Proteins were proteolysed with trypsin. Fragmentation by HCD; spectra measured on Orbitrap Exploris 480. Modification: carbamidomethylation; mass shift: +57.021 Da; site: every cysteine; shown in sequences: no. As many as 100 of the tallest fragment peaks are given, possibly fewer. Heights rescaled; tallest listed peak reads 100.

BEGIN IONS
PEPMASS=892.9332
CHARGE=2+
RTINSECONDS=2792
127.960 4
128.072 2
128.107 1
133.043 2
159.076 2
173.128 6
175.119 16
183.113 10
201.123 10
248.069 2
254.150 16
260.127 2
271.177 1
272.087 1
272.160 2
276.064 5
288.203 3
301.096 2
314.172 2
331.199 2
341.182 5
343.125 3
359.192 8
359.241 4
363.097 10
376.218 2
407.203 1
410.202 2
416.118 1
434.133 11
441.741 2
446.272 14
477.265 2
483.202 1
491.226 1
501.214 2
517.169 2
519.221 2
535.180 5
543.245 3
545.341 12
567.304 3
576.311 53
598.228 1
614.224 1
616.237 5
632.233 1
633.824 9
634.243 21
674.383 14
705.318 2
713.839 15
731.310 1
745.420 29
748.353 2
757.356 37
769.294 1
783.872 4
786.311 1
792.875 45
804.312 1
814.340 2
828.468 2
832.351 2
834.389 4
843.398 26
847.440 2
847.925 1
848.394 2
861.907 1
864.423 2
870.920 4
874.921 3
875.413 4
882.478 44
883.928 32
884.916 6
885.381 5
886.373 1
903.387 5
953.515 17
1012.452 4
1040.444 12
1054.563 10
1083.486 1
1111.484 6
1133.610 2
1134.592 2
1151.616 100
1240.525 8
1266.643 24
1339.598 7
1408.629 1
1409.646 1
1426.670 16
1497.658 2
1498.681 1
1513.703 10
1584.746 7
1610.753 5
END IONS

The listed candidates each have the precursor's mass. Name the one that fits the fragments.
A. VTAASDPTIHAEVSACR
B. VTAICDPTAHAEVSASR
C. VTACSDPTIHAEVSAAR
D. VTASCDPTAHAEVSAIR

Option D. Count the b and y ions that match: 9 for A, 9 for B, 20 for C and 35 for D.

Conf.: 0.99
Labelled peaks:
175.119 → y1
288.203 → y2
359.241 → y3
446.272 → y4
545.341 → y5
674.383 → y6
745.420 → y7
882.478 → y8
441.741 → y8++
953.515 → y9
477.265 → y9++
1054.563 → y10
1151.616 → y11
576.311 → y11++
1266.643 → y12
633.824 → y12++
1426.670 → y13
713.839 → y13++
1513.703 → y14
757.356 → y14++
1584.746 → y15
792.875 → y15++
843.398 → y16++
201.123 → b2
272.160 → b3
359.192 → b4
519.221 → b5
832.351 → b8
903.387 → b9
1040.444 → b10
1111.484 → b11
1240.525 → b12
1339.598 → b13
1497.658 → b15
1610.753 → b16
271.177 → y2-NH3
1133.610 → y11-H2O
1134.592 → y11-NH3
567.304 → y11-H2O++
1409.646 → y13-NH3
748.353 → y14-H2O++
783.872 → y15-H2O++
834.389 → y16-H2O++
183.113 → b2-H2O
254.150 → b3-H2O
341.182 → b4-H2O
501.214 → b5-H2O
616.237 → b6-H2O
814.340 → b8-H2O
885.381 → b9-H2O
173.128 → a2
331.199 → a4
491.226 → a5
1012.452 → a10
1083.486 → a11
883.928 → precursor-H2O++
159.076 → AS internal
248.069 → SC internal
276.064 → CD internal
363.097 → SCD internal
407.203 → PTAH internal
434.133 → ASCD internal
133.043 → Imm-C(cam)